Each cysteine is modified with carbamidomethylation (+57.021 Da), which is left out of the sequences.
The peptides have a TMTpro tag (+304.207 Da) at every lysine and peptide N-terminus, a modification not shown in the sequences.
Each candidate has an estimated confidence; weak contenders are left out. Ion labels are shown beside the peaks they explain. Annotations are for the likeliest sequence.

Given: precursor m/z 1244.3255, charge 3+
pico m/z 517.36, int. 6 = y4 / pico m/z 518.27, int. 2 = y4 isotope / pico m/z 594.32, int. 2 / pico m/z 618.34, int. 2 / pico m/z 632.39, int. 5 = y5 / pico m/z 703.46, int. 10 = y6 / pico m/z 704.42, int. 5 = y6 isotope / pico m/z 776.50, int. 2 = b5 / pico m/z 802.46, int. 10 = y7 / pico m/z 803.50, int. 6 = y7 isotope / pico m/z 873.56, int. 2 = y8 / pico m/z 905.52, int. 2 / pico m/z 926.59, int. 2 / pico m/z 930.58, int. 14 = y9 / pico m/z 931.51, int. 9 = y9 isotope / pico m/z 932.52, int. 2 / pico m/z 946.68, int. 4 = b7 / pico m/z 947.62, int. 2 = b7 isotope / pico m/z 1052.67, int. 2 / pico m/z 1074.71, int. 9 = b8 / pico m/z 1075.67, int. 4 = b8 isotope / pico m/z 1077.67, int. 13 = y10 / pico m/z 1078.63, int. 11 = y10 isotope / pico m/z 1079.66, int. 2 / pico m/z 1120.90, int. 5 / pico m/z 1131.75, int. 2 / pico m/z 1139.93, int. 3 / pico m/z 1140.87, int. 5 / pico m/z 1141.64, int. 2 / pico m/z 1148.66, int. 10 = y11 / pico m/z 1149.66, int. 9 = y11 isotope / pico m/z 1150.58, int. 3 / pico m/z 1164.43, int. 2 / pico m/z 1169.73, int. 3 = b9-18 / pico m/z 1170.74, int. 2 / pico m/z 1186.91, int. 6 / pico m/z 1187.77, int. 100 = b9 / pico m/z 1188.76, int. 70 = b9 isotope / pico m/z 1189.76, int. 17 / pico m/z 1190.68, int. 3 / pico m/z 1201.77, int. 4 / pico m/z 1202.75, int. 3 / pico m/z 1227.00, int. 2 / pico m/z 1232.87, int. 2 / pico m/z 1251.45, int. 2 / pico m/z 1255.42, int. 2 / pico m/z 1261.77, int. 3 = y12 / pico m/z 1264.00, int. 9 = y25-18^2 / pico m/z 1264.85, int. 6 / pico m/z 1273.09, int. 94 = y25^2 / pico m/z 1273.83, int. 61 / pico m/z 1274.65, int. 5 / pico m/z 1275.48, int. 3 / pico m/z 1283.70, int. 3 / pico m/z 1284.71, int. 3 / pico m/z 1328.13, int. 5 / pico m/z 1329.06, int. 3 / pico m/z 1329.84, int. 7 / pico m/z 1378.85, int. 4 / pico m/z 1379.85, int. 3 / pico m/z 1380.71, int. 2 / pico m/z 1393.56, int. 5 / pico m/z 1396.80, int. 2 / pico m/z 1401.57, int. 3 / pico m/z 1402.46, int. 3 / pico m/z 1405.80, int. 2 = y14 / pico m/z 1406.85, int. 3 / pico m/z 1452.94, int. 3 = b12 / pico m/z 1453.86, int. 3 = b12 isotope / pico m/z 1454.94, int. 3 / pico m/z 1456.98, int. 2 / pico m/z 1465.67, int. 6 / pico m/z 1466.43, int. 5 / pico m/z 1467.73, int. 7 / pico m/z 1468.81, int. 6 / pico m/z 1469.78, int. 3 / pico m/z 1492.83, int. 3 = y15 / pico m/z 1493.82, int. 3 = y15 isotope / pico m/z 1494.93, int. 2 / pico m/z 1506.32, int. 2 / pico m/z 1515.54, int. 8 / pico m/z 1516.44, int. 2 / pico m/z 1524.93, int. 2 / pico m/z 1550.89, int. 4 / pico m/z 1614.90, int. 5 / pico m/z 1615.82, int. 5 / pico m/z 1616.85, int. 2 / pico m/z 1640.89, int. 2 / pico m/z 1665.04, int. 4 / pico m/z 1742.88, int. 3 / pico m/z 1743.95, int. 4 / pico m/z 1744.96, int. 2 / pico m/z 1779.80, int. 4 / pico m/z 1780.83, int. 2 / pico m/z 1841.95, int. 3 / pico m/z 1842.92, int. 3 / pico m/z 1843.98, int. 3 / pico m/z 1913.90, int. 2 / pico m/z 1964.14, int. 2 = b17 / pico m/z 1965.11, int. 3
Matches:
1. LAEGTGLQIPPAAQQALQM(+15.99)SGSLAFGAVADLQTR (99%)
Modifications: oxidation on M19
Molecular formula: C156[13C]7H269N43[15N]2O52S
Calculated monoisotopic mass: 3729.9684 Da
Precursor mass error: -3.7 ppm
Matched intensity: 59%
Source protein: Isoform 2 of RNA-binding protein 39 (RBM39, Q14498-2)
Precursor neutral mass: 3729.955 Da
Stretches of unproven order: L1-T5, G6-L7, P10-A12, A13-L17, Q18-M19, G21-S22, L31-R34

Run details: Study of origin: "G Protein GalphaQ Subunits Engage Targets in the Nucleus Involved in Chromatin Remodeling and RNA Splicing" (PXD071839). The specimen is from Homo sapiens. Sample details: strain: HEK293A; material: cells; extract: streptavidin pulldown of biotinylated proteins; multiplexed conditions: Galphaq(Q209L)-TurboID, Galphaq(wild type)-TurboID, TurboID-CaaX control. The digest was prepared with trypsin. Instrument: Orbitrap Fusion (fragmentation by CID). Fragment m/z values are accurate only to about 0.5.